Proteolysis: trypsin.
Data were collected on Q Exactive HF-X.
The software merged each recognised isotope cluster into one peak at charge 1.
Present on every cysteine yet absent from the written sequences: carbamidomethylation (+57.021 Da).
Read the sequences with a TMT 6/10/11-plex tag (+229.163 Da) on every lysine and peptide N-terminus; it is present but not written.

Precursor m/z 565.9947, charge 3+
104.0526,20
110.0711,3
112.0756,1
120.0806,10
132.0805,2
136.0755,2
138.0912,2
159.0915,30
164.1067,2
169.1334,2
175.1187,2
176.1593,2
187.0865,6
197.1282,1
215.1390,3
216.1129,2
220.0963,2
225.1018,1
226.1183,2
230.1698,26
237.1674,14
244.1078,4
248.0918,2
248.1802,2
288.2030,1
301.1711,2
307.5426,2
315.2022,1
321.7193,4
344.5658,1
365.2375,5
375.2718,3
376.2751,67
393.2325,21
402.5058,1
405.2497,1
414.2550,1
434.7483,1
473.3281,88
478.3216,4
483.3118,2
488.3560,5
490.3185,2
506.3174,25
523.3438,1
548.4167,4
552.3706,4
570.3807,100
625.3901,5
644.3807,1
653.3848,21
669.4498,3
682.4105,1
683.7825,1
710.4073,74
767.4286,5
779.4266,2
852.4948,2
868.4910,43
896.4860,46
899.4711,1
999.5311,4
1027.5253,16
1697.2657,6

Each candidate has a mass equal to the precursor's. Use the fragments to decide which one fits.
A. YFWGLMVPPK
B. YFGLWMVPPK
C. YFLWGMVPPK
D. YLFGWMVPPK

YLFGWMVPPK, labeled D.

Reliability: 99%
Ion assignments:
ion	m/z
imm. M	104.05
imm. F	120.08
imm. Y	136.08
imm. W	159.09
VP-28 internal	169.13
VP internal	197.13
GW-28 internal	216.11
tag ion	230.17
y2^2	237.17
GW internal	244.11
a1	365.24
y1	376.28
b1	393.23
y2	473.33
a2	478.32
b2	506.32
y3-18	552.37
y3	570.38
a3	625.39
b3	653.38
y4	669.45
a4	682.41
b4	710.41
a5	868.49
b5	896.49
a6	999.53
b6	1027.53